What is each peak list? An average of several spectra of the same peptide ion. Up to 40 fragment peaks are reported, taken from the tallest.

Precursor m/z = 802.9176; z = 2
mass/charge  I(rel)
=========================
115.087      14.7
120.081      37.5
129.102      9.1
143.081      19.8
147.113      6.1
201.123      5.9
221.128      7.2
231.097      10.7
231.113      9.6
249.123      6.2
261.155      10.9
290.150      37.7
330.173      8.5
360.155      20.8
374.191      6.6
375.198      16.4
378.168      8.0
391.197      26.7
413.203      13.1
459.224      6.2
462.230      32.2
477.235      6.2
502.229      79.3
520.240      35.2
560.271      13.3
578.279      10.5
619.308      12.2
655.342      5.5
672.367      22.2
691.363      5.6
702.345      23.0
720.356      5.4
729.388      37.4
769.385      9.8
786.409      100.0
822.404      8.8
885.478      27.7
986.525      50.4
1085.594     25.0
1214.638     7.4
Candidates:
1) [+43.0058]-VFTEVTVGGPLSNNK	almost certain
Formula: C70H113N19O24
Taxon: Escherichia coli
Order taken from the database: P10-L11
Fragment matches:
m/z 147.113: y1 +K
m/z 261.155: y2 +N
m/z 375.198: y3 +N
m/z 462.230: y4 +S
m/z 672.367: y6 +PL
m/z 729.388: y7 +G
m/z 786.409: y8 +G
m/z 885.478: y9 +V
m/z 986.525: y10 +T
m/z 1085.594: y11 +V
m/z 1214.638: y12 +E
m/z 143.081: b1 +[+43.0058]-V
m/z 290.150: b2 +F
m/z 391.197: b3 +T
m/z 520.240: b4 +E
m/z 619.308: b5 +V
m/z 720.356: b6 +T
m/z 129.102: y1-H2O
m/z 655.342: y6-NH3
m/z 769.385: y8-NH3
m/z 502.229: b4-H2O
m/z 702.345: b6-H2O
m/z 115.087: a1
m/z 201.123: internal VT
m/z 221.128: internal FT-CO
m/z 231.097: internal TE
m/z 231.113: internal FT-H2O
m/z 249.123: internal FT
m/z 360.155: internal FTE-H2O
m/z 378.168: internal FTE
m/z 477.235: internal FTEV
m/z 120.081: immonium F

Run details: The sample originates from Escherichia coli. Fragmentation was done with HCD.